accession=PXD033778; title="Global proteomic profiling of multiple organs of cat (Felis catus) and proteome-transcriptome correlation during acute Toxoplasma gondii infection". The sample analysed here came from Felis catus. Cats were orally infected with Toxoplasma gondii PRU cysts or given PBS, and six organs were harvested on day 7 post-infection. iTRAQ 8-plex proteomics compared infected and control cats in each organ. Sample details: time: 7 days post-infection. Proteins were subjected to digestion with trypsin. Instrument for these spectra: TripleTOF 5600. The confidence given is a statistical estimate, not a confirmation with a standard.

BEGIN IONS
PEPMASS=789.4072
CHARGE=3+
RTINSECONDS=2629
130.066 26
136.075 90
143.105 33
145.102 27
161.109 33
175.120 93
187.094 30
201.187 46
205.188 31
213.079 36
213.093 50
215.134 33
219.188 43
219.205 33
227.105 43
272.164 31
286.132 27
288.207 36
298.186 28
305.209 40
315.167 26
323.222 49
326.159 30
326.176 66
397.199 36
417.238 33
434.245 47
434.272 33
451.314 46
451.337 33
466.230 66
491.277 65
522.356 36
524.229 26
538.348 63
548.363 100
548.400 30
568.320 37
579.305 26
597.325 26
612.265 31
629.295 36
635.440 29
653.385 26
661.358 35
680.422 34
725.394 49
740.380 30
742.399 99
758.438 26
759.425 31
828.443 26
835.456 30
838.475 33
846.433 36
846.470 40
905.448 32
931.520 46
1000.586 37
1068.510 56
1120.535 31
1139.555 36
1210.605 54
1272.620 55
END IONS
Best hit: (+304.21)-ADAVQDSEM(+15.99)VELVELEIR
Match confidence: 0.90
Modifications: an iTRAQ 8-plex tag on the N-terminus and oxidation on M9 | Formula: C93[13C]7H168N25[15N]O37S | Calculated mass: 2365.1990 Da | Cleavages seen: 7 of 17 | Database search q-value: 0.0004 | Neutral mass: 2365.200 Da | Order not shown by the fragments: A1-D2, A3-E8, M9-V10, E11-L12, V13-L15
Peak assignments: {"175.120": "y1", "288.207": "y2", "417.238": "y3", "758.438": "y6", "1000.586": "y8", "491.277": "b2", "1120.535": "b8"}